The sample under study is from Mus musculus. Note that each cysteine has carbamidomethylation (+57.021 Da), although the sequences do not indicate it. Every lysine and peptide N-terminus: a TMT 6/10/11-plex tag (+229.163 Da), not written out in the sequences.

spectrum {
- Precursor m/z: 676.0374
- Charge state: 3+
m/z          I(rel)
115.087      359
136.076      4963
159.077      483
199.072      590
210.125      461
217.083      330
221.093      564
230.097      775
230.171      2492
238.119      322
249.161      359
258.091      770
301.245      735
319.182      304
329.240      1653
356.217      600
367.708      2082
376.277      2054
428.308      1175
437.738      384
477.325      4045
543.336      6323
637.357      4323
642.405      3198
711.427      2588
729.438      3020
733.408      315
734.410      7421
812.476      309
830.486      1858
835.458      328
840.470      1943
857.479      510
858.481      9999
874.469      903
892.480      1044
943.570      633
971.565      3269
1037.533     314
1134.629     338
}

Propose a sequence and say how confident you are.
VVN(+0.98)VSELYGTPCTK (confident)

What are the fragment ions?
imm(Y) = 136.076 | internal GT = 159.077 | internal SE-H2O = 199.072 | internal SE = 217.083 | internal YG = 221.093 | internal PC-CO = 230.097 | intact tag = 230.171 | internal PC = 258.091 | a1 = 301.245 | y3 2+ = 319.182 | b1 = 329.240 | y4 2+ = 367.708 | y1 = 376.277 | b2 = 428.308 | y6-H2O 2+ = 437.738 | y2 = 477.325 | b3 = 543.336 | y3 = 637.357 | b4 = 642.405 | b5-H2O = 711.427 | b5 = 729.438 | y4 = 734.410 | a6 = 830.486 | y5 = 835.458 | b6-H2O = 840.470 | b6 = 858.481 | y6-H2O = 874.469 | y6 = 892.480 | a7 = 943.570 | b7 = 971.565 | y7-H2O = 1037.533 | b8 = 1134.629

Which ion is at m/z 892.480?
The ion y6 gives the peak at m/z 892.480; it corresponds to the last 6 residues (GTPCTK), charge 1+.

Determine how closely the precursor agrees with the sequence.
Theoretical m/z = 676.0359, thus error = +2.2 ppm.

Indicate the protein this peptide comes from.
Ectonucleoside triphosphate diphosphohydrolase 1 (Entpd1, P55772), residues 289 to 302.

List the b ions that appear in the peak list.
b1, b2, b3, b4, b5, b6, b7 and b8.